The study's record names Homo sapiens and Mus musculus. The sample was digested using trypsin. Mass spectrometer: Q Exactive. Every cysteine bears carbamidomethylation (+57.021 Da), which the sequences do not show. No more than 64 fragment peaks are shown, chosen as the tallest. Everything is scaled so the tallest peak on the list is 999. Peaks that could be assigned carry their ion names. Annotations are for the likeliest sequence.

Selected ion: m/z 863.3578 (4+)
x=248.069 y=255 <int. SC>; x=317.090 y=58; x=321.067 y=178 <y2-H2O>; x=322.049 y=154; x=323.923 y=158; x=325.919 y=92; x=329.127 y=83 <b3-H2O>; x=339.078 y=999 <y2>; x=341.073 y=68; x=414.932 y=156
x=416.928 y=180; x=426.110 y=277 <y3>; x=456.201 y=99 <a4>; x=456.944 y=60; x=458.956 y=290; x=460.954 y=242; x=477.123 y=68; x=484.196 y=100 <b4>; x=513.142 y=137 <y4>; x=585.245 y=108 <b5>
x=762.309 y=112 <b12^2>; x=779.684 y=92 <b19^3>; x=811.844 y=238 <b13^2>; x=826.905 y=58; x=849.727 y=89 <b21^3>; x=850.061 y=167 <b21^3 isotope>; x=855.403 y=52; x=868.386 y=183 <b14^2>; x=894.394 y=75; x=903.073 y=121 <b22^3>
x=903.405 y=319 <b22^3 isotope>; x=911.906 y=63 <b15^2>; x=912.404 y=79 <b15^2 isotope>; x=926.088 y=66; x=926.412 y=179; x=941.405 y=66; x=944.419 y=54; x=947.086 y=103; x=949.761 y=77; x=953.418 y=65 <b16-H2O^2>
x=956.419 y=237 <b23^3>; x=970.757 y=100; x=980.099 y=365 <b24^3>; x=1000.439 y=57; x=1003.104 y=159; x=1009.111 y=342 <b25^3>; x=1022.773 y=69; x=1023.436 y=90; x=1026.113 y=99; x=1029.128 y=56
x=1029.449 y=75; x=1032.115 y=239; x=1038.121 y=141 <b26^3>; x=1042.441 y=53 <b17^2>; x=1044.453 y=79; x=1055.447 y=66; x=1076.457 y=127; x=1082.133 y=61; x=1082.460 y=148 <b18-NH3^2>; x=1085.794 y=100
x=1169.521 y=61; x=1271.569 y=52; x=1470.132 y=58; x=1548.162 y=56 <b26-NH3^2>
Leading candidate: VSCHTTCYRPTCVISTCPRPLCCASSCC (99%)
Molecular formula: C135H220N44O46S8
Calculated mass: 3449.3994 Da
Error: +0.8 ppm
Explained intensity: 57%
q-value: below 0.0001
Measured neutral mass: 3449.402 Da
Residues whose order the peaks leave open: V1-H4, T6-C12, T16-C17, P18-R19, P20-L21